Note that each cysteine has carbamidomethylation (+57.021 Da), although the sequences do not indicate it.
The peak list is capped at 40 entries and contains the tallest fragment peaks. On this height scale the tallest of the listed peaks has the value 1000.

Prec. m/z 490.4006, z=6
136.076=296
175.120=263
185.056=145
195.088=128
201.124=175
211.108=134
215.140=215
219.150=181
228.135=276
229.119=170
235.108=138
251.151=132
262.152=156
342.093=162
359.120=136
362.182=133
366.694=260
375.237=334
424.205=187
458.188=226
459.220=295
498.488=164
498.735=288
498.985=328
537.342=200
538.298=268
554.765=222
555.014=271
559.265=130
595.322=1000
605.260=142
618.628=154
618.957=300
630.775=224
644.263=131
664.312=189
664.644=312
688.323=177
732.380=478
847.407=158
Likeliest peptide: VQDDFVEIHGK(carb)HNERQDDHGYISR
Match confidence: 65%
Lower-ranked matches: none
Peak labels: imm. Y (136.08); y(1)+ (175.12); HG internal (195.09); IS internal (201.12); b(2)-NH3+ (211.11); b(2)+ (228.14); VE internal (229.12); IH internal (251.15); y(2)+ (262.15); QDD internal (359.12); y(6)++ (366.69); y(3)+ (375.24); y(7)++ (424.21); b(4)+ (458.19); y(11)+++ (459.22); y(4)+ (538.30); y(5)+ (595.32); b(5)+ (605.26); y(15)+++ (618.96); y(16)+++ (664.64); y(11)++ (688.32); y(6)+ (732.38); y(7)+ (847.41)

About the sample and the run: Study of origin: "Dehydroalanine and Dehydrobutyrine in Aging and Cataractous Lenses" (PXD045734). Biological source: Homo sapiens. Recorded for this sample: material: lens fiber cells; extract: urea-soluble fraction. Digested with trypsin. Spectra were acquired by HCD fragmentation; the instrument was Q Exactive.